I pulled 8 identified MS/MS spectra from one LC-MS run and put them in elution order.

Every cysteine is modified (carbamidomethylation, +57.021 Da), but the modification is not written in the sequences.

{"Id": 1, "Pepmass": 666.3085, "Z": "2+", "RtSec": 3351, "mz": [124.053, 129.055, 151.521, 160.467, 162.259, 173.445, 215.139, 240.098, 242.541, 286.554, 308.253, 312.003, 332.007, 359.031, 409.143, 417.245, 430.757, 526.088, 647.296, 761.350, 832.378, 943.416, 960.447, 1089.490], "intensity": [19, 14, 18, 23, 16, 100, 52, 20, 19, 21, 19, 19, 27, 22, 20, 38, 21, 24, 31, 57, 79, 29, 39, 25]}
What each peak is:
| m/z | ion |
|---|---|
| 417.245 | y3 +LER |
| 647.296 | y5 +DD |
| 761.350 | y6 +N |
| 832.378 | y7 +A |
| 960.447 | y8 +Q |
| 1089.490 | y9 +E |
| 943.416 | y8-NH3 |
| 215.139 | a2 |
Likeliest peptide: ELEQANDDLER
Probability correct: 99%

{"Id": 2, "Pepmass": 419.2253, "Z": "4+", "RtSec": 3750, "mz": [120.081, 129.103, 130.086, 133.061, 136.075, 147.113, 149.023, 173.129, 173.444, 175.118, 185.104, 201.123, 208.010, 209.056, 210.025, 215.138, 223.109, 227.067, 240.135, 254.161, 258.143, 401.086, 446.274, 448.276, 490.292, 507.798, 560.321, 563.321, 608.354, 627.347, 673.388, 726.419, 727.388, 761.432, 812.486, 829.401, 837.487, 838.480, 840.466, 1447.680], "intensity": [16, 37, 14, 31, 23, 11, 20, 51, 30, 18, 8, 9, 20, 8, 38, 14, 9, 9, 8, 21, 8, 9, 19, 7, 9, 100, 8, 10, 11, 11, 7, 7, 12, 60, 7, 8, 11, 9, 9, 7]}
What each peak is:
| m/z | ion |
|---|---|
| 147.113 | y1 +K |
| 490.292 | y4 +ITE |
| 627.347 | y5 +H |
| 837.487 | y7 +PL |
| 201.123 | b2 +SL |
| 129.103 | y1-H2O |
| 130.086 | y1-NH3 |
| 258.143 | y2-H2O |
| 173.129 | a2 |
| 136.075 | Imm-Y |
Likeliest peptide: SLESYKEPLHITEK
Probability correct: 90%

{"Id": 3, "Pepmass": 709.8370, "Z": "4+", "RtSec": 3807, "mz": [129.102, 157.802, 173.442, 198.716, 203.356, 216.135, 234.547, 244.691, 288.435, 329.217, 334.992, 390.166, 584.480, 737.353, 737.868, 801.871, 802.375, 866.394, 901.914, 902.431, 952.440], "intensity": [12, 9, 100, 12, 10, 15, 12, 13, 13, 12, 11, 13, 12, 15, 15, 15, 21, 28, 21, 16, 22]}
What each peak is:
| m/z | ion |
|---|---|
| 737.353 | y12++ |
| 801.871 | y13++ +E |
| 866.394 | y14++ +E |
| 901.914 | y15++ +A |
| 952.440 | y16++ +T |
| 216.135 | b2 +SK |
| 329.217 | b3 +L |
| 390.166 | internal-PEY |
| 802.375 | y13++ M+1 |
Likeliest peptide: SKLPEYSQTAEEEEDQETPSRNLR
Probability correct: 90%

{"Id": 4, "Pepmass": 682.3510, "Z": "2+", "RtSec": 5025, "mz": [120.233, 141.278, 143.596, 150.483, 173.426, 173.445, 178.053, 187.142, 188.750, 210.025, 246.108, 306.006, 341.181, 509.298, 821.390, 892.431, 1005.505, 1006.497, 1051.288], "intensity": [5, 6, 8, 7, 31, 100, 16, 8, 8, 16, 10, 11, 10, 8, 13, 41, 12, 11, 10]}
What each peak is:
| m/z | ion |
|---|---|
| 821.390 | y7 |
| 892.431 | y8 +A |
| 1005.505 | y9 +L |
| 246.108 | b3 +SGT |
| 341.181 | b4-H2O |
Likeliest peptide: SGTLLADSEEITK
Probability correct: 90%

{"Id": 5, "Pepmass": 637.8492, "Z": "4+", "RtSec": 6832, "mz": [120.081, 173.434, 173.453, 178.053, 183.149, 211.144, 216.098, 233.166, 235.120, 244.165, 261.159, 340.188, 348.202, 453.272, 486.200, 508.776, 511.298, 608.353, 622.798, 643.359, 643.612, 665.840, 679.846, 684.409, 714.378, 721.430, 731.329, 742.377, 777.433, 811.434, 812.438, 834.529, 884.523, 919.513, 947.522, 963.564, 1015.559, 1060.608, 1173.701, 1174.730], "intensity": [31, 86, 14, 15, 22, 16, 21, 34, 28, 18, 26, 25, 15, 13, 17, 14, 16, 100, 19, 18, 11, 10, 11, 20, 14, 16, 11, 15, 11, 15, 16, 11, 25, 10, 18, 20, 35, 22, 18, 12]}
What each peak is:
| m/z | ion |
|---|---|
| 261.159 | y2 +NK |
| 511.298 | y4 +HI |
| 608.353 | y5 +P |
| 721.430 | y6 +I |
| 834.529 | y7 +L |
| 963.564 | y8 +E |
| 1173.701 | y10 +PI |
| 731.329 | b7-H2O |
| 622.798 | b12-H2O++ |
| 679.846 | b13-NH3++ |
| 340.188 | internal-PIE |
| 348.202 | internal-IPH |
| 453.272 | internal-IPIE |
| 120.081 | Imm-F |
Likeliest peptide: QGSFTIDKPSSNIPIELIPHINK
Probability correct: 90%

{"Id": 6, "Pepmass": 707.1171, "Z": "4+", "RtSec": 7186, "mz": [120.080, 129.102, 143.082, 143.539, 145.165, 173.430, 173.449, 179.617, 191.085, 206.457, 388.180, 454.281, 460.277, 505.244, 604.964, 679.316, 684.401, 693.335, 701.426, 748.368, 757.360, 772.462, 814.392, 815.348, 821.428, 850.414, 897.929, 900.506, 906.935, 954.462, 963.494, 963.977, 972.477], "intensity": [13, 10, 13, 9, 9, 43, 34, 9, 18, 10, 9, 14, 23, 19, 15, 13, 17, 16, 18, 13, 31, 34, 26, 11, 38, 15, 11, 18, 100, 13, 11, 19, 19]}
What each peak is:
| m/z | ion |
|---|---|
| 460.277 | y4 |
| 701.426 | y6 +QI |
| 772.462 | y7 +A |
| 900.506 | y8 +Q |
| 972.477 | b9 |
| 693.335 | b12++ +FHE |
| 757.360 | b13++ +Q |
| 505.244 | b13+++ |
| 906.935 | b16++ +IAD |
| 604.964 | b16+++ |
| 963.494 | b17++ +L |
| 129.102 | y1-H2O |
| 684.401 | y6-NH3 |
| 954.462 | b9-H2O |
| 748.368 | b13-H2O++ |
| 897.929 | b16-H2O++ |
| 120.080 | Imm-F |
Likeliest peptide: RKLEGDASDFHEQIADLQAQIAELK
Probability correct: 90%

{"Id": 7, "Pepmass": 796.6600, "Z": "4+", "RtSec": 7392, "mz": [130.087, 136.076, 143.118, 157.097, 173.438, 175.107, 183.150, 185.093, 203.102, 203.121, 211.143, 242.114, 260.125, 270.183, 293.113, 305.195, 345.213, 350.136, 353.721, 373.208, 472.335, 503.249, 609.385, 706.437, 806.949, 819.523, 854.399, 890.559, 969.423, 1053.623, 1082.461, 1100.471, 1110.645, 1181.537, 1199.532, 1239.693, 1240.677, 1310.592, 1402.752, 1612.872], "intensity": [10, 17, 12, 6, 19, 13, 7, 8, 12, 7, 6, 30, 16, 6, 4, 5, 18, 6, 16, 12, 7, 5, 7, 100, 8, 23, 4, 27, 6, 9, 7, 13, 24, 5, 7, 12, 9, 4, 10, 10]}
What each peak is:
| m/z | ion |
|---|---|
| 609.385 | y5 |
| 305.195 | y5++ |
| 706.437 | y6 +P |
| 353.721 | y6++ |
| 819.523 | y7 +L |
| 890.559 | y8 +A |
| 1053.623 | y9 +Y |
| 1110.645 | y10 +G |
| 1239.693 | y11 +E |
| 1402.752 | y12 +Y |
| 806.949 | y14++ +PI |
| 203.102 | b2 +TT |
| 260.125 | b3 +G |
| 373.208 | b4 +I |
| 185.093 | b2-H2O |
| 242.114 | b3-H2O |
| 175.107 | a2 |
| 345.213 | a4 |
| 157.097 | internal-GV |
| 183.150 | internal-PI-CO |
| 211.143 | internal-PI |
| 270.183 | internal-GIV |
| 293.113 | internal-YE |
| 350.136 | internal-YEG |
| 503.249 | internal-PIYE |
| 136.076 | Imm-Y |
Likeliest peptide: TTGIVMDSGDGVTHTVPIYEGYALPHAILR
Probability correct: 90%

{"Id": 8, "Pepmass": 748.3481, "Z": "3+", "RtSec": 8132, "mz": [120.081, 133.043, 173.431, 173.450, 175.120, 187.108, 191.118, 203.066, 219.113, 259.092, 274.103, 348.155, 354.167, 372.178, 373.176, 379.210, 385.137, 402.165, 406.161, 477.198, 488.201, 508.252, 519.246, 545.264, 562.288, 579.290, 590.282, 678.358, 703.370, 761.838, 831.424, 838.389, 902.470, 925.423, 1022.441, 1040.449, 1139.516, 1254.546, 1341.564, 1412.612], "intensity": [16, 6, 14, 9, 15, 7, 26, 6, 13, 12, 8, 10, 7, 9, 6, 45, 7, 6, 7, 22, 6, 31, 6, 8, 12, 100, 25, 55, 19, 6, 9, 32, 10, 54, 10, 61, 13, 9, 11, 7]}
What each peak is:
| m/z | ion |
|---|---|
| 175.120 | y1 +R |
| 379.210 | y3 +GF |
| 508.252 | y4 +E |
| 579.290 | y5 +A |
| 678.358 | y6 +V |
| 838.389 | y7 +C |
| 925.423 | y8 +S |
| 1040.449 | y9 +D |
| 1139.516 | y10 +V |
| 1254.546 | y11 +D |
| 1412.612 | y13 +AS |
| 219.113 | b2 +AF |
| 348.155 | b3 +E |
| 477.198 | b4 +E |
| 590.282 | b5 +L |
| 703.370 | b6 +L |
| 831.424 | b7 +Q |
| 902.470 | b8 +A |
| 1022.441 | y9-H2O |
| 761.838 | y14-H2O++ |
| 191.118 | a2 |
| 562.288 | a5 |
| 203.066 | internal-SD |
| 259.092 | internal-EE |
| 274.103 | internal-ASD |
| 354.167 | internal-EEL-H2O |
| 372.178 | internal-EEL |
| 402.165 | internal-QASD |
| 406.161 | internal-FEE |
| 519.246 | internal-FEEL |
| 120.081 | Imm-F |
| 133.043 | Imm-C(cam) |
Likeliest peptide: AFEELLQASDVDSCVAEGFR
Probability correct: 99%

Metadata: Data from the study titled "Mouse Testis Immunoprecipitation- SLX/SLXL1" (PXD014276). The sample was taken from Mus musculus. Sample conditions: material: testis lysate; treatment: SLX/SLXL1 antibody immunoprecipitation. For digestion, trypsin was used. The spectra were recorded with HCD fragmentation.